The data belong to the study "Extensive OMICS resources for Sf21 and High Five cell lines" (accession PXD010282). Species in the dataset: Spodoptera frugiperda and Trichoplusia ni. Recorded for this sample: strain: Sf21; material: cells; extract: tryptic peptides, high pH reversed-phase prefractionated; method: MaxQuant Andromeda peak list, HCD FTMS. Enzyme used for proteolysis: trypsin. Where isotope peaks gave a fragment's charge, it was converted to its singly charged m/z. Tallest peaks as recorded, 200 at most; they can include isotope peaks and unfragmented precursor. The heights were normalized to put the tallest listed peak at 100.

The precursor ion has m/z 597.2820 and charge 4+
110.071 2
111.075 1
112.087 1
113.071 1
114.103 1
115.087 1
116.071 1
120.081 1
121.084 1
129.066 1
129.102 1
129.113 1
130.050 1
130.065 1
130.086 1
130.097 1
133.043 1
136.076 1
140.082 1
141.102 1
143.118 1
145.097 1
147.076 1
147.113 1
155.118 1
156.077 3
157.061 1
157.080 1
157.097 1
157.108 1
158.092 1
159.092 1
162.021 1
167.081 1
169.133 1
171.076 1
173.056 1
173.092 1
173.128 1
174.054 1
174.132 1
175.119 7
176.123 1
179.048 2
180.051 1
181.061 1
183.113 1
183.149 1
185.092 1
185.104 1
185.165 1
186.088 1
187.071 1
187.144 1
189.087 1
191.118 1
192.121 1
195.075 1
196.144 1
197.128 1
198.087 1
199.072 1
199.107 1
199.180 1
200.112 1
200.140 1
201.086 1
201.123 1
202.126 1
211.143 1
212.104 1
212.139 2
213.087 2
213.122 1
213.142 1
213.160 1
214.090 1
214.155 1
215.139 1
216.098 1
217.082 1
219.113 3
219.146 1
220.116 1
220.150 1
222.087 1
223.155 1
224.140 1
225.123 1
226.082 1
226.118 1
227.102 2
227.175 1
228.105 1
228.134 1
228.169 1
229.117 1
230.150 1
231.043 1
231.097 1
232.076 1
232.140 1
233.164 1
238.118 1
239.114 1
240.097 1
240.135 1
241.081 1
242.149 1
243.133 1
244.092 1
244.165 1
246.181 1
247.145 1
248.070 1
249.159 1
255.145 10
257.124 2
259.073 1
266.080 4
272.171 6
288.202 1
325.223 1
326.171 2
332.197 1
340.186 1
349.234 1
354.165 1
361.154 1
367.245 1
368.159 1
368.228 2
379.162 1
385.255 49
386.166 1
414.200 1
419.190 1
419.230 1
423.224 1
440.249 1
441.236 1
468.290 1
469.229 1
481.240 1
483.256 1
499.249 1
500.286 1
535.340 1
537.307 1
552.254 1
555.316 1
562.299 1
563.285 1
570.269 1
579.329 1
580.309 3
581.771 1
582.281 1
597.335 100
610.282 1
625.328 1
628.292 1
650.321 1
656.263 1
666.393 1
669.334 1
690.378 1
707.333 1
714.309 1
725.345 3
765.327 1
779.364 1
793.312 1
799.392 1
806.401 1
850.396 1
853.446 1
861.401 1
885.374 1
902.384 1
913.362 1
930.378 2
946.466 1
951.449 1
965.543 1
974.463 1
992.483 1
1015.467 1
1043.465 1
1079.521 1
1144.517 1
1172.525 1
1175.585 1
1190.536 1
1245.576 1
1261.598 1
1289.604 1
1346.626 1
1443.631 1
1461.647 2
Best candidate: TDTSNHHHIFVGDLSPEIETH - fairly confident, 90%
PTMs: none
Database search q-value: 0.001
Neutral mass: 2385.099 Da
Termini: one end was not made by the enzyme
Peak labels: y1 +H 156.077, y2 +T 257.124, y2++ 129.066, y3 +E 386.166, y4 +I 499.249, y5 +E 628.292, y6 +P 725.345, b2 +TD 217.082, b6 656.263, b8 +HH 930.378, b9 +I 1043.465, b10 +F 1190.536, b11 +V 1289.604, b12 +G 1346.626, b13 +D 1461.647, y2-H2O 239.114, y3-H2O 368.159, y4-H2O 481.240, y5-H2O 610.282, y6-H2O 707.333, b2-H2O 199.072, b10-H2O 1172.525, b13-H2O 1443.631, b14-NH3++ 779.364, a2 189.087, a8 902.384, a9 1015.467, a11 1261.598, H immonium 110.071, F immonium 120.081, H immonium M+1 111.075, F immonium M+1 121.084, y1 M+1 157.080